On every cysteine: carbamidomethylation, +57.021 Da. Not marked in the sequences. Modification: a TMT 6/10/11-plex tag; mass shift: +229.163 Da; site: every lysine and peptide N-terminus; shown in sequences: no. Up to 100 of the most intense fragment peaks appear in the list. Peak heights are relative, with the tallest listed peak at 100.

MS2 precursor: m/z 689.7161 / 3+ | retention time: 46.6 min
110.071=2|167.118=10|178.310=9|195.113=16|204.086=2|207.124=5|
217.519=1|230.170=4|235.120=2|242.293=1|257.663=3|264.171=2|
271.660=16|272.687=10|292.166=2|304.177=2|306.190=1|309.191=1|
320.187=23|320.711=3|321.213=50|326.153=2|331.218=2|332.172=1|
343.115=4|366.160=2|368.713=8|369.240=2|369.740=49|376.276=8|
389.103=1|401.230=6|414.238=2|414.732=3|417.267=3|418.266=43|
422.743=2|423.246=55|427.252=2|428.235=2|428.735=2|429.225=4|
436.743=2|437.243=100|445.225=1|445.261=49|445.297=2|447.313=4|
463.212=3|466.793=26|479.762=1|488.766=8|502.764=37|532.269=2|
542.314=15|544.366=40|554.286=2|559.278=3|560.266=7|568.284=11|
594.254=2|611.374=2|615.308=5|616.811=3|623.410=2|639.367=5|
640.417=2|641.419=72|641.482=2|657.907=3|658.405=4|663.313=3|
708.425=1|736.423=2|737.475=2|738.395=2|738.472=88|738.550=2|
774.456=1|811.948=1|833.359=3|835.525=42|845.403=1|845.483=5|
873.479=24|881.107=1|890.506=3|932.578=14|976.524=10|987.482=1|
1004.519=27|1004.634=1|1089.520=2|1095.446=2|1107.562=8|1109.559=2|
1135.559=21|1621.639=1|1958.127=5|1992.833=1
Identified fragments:
110.071,imm(H)
167.118,internal-PP-CO
195.113,internal-PP
207.124,internal-PH-CO
230.170,tag ion
235.120,internal-PH
264.171,y3-NH3++
272.687,y3++
292.166,internal-PPP
321.213,y4++
326.153,internal-MPP
331.218,b1+
332.172,internal-PPH
366.160,internal-PHM
369.740,y5++
376.276,y1+
417.267,a2+
418.266,y6++
427.252,b2-H2O+
428.235,b2-NH3+
428.735,b6-NH3++
429.225,internal-PPPH
437.243,b6++
445.261,b2+
447.313,y2+
463.212,internal-PPHM
466.793,y7++
502.764,b7++
542.314,b3+
544.366,y3+
559.278,b8-H2O++
560.266,internal-PPPHM
568.284,b8++
594.254,internal-PPHMM
611.374,a4+
616.811,b9++
623.410,y4-H2O+
639.367,b4+
641.419,y4+
708.425,a5+
736.423,b5+
738.472,y5+
811.948,y13++
835.525,y6+
845.483,a6+
873.479,b6+
932.578,y7+
976.524,a7+
1004.519,b7+
1107.562,a8+
1135.559,b8+
Sequence: TNPPPHMMPPPPPAK
Match confidence: 0.99
Mods: only the fixed ones | Theoretical neutral mass: 2066.1211 Da | Error: +2.6 ppm | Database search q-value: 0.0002 | Residues whose order the peaks leave open: none

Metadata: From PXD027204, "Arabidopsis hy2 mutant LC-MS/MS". The sample material stems from Arabidopsis thaliana. The sample: strain: Col-4; material: seedlings; genotype: wild type; medium: half-strength Murashige and Skoog, 1% sucrose, agar; fraction: 5. The enzyme used for digestion was trypsin. Instrument used: Orbitrap Fusion Lumos. Fragmentation used: HCD.